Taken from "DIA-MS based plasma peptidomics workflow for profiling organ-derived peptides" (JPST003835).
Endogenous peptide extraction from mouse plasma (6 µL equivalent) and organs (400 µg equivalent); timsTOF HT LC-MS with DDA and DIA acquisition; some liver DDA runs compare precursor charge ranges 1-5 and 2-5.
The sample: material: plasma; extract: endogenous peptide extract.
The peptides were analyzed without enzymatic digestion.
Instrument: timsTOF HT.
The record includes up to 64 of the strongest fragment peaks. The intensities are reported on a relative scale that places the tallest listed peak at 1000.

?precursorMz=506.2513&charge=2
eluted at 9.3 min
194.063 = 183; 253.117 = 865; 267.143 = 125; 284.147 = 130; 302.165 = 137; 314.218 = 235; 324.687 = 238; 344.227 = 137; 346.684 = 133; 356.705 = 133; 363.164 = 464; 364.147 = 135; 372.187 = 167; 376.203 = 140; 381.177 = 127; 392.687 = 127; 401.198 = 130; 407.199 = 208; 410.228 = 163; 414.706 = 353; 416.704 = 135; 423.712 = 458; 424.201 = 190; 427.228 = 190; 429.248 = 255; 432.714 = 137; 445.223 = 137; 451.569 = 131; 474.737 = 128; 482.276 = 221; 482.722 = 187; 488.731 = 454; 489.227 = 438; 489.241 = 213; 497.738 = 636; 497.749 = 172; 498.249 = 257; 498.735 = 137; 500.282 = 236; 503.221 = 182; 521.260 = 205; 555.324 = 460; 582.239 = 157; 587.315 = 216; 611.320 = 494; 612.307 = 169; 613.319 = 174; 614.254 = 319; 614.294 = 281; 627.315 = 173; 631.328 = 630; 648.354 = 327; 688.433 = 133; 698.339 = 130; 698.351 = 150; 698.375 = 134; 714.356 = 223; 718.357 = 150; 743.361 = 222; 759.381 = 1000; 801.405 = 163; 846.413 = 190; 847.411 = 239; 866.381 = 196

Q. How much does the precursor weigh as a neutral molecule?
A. Taking the proton mass 1.00728 off the m/z and then multiplying by 2 gives 1010.488 Da.

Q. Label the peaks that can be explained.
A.
y2+ +SF 253.117
y3+ +Q 381.177
b3+ +KGK 314.218
b4+ +D 429.248
b5+ +A 500.282
b6+ +M 631.328
b7+ +Q 759.381
b8+ +S 846.413
b8++ 423.712
y3-H2O+ 363.164
y3-NH3+ 364.147
y8-NH3+ 866.381
b5-H2O+ 482.276
b6-H2O+ 613.319
b6-NH3+ 614.294
b8-H2O++ 414.706
precursor-NH3++ 497.738
GKDA internal 372.187

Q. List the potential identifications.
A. {"KGKDAMQSF": "secure"}

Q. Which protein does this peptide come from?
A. WW domain-binding protein 2 (Wbp2, P97765), residues 62 to 70.

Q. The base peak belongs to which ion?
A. The ion b7+ accounts for m/z 759.381: the first 7 residues (KGKDAMQ), charge 1+.